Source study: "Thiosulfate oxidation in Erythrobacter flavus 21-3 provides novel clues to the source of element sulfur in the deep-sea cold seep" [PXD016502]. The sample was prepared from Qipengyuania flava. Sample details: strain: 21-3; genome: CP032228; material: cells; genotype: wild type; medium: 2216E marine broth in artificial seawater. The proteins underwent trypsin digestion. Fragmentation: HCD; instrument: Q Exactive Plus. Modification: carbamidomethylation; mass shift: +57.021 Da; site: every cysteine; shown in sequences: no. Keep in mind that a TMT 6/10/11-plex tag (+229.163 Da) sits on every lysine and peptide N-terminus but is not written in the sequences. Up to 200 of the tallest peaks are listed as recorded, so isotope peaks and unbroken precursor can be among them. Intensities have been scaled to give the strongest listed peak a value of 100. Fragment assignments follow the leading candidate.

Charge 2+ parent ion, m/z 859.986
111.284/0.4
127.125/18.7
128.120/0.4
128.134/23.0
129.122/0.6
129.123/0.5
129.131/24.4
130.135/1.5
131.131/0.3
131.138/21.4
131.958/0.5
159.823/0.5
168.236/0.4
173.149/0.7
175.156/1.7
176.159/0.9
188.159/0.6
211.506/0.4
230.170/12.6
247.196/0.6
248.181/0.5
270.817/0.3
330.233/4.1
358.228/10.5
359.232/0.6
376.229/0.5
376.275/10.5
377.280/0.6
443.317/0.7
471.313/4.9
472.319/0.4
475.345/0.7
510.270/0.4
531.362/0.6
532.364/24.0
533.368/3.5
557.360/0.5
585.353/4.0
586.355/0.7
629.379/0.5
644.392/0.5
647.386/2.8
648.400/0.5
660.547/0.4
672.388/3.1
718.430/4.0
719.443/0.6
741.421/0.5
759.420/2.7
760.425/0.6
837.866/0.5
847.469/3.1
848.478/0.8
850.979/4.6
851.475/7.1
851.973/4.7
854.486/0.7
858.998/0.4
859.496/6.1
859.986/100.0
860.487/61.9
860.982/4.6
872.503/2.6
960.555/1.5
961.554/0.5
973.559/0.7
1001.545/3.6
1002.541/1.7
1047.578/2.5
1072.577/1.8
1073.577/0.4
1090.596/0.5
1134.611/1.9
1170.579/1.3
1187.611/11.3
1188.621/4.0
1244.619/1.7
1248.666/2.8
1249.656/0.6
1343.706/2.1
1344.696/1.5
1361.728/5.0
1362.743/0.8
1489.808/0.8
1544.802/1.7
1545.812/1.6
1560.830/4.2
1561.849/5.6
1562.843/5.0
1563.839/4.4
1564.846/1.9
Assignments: 127.125 reporter, 128.134 reporter, 129.131 reporter, 130.135 reporter, 131.131 reporter, 131.138 reporter, 230.170 whole tag, 330.233 a1, 358.228 b1, 359.232 b1 isotope, 376.275 y1, 377.280 y1 isotope, 443.317 a2, 471.313 b2, 472.319 b2 isotope, 475.345 y2, 532.364 y3, 533.368 y3 isotope, 557.360 a3, 585.353 b3, 586.355 b3 isotope, 629.379 y4-H2O, 644.392 a4, 647.386 y4, 672.388 b4, 718.430 y5, 759.420 b5, 760.425 b5 isotope, 847.469 y6, 848.478 y6 isotope, 850.979 parent-H2O(2+), 851.475 parent-NH3(2+), 851.973 parent-NH3(2+) isotope, 854.486 b6-H2O, 859.986 parent(2+), 860.487 parent(2+) isotope, 860.982 parent(2+) 2nd isotope, 872.503 b6, 960.555 y7, 961.554 y7 isotope, 1001.545 b7, 1002.541 b7 isotope, 1047.578 y8, 1072.577 b8, 1073.577 b8 isotope, 1134.611 y9, 1170.579 b9-NH3, 1187.611 b9, 1188.621 b9 isotope, 1244.619 b10, 1248.666 y10, 1343.706 b11, 1361.728 y11, 1362.743 y11 isotope
Sequence: QLNSSLEADGVK, near certain
Mods: only the fixed ones | Formula: C68[13C]8H129N17[15N]2O25 | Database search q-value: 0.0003